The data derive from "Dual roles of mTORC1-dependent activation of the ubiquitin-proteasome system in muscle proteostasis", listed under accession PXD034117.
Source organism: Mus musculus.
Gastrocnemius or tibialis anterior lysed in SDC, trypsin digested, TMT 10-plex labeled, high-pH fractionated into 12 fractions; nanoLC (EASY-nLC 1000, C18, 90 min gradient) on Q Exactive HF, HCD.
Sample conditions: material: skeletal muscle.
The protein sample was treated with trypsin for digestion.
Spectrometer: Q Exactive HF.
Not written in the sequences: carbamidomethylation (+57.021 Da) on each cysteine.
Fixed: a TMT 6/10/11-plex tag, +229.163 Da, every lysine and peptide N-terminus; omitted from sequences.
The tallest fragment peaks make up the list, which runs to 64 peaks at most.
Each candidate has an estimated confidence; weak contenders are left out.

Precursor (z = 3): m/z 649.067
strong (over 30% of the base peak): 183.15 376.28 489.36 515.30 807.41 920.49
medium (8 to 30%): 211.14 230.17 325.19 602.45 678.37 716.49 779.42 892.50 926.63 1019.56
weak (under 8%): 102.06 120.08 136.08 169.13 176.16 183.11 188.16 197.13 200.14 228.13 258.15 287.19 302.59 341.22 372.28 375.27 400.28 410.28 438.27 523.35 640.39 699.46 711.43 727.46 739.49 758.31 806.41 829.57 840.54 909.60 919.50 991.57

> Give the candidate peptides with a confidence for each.
GIDYEIVPINLIK (very high)

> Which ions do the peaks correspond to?
b5 807.41; b3 515.30; y1 376.28; y2 489.36; internal PI-CO 183.15; b6 920.49; y4 716.49; a5 779.42; b4 678.37; intact tag 230.17; internal PIN 325.19; y6 926.63; internal PI 211.14; y3 602.45; a6 892.50; b7 1019.56; internal IN 228.13; internal PINL 438.27; imm Y 136.08; imm E 102.06; y5 829.57; b2 400.28; internal IN-CO 200.14; b1 287.19; a2 372.28; y4-NH3 699.46; internal VP 197.13; internal INL 341.22; a7 991.57; internal VP-CO 169.13; y6-NH3 909.60

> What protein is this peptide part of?
Maleylacetoacetate isomerase (Gstz1, Q9WVL0), residues 28 to 40.